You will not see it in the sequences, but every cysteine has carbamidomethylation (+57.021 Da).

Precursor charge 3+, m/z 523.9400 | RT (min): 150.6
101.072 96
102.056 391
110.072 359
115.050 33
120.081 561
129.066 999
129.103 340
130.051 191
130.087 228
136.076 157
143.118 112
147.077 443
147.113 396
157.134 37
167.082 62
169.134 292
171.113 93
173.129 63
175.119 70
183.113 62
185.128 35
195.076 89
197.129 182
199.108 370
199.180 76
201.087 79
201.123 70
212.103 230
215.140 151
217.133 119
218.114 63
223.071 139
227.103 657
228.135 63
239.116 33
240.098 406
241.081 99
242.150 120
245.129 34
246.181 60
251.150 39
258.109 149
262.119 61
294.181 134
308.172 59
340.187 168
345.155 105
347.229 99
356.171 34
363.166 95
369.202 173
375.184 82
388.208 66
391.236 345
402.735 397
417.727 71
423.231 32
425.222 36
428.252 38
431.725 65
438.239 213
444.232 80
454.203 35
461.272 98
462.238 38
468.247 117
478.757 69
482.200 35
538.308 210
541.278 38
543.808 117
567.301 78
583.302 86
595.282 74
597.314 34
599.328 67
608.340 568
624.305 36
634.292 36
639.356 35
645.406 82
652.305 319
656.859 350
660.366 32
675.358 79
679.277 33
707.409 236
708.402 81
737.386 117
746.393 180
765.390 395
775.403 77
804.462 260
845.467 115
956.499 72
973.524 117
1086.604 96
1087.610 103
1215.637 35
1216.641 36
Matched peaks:
- 147.113: y(1) +K
- 294.181: y(2) +F
- 391.236: y(3) +P
- 538.308: y(4) +F
- 675.358: y(5) +H
- 746.393: y(6) +A
- 845.467: y(7) +V
- 423.231: y(7)^2
- 973.524: y(8) +Q
- 1086.604: y(9) +I
- 543.808: y(9)^2
- 1215.637: y(10) +E
- 608.340: y(10)^2
- 656.859: y(11)^2 +P
- 438.239: y(11)^3
- 258.109: b(2) +EQ
- 129.103: y(1)-H2O
- 130.087: y(1)-NH3
- 956.499: y(8)-NH3
- 478.757: y(8)-NH3^2
- 599.328: y(10)-H2O^2
- 240.098: b(2)-H2O
- 241.081: b(2)-NH3
- 102.056: a(1)
- 308.172: VAH internal
- 340.187: PEI internal
- 356.171: AHF internal
- 468.247: QPEI internal
- 101.072: immonium Q
- 110.072: immonium H
- 120.081: immonium F
- 1087.610: y(9) M+1
- 1216.641: y(10) M+1
Assignment: EQPEIQVAHFPFK
How sure: firm, 99%
Modified residues: none; Molecular formula: C74H108N18O20; Explained intensity: 42%; From protein: Alpha-2-antiplasmin (SERPINF2, P08697); Position in protein: 281-293; Order not fixed by the main ion series: E1-Q2

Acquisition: Biological source: Homo sapiens. How were the ions fragmented? By HCD.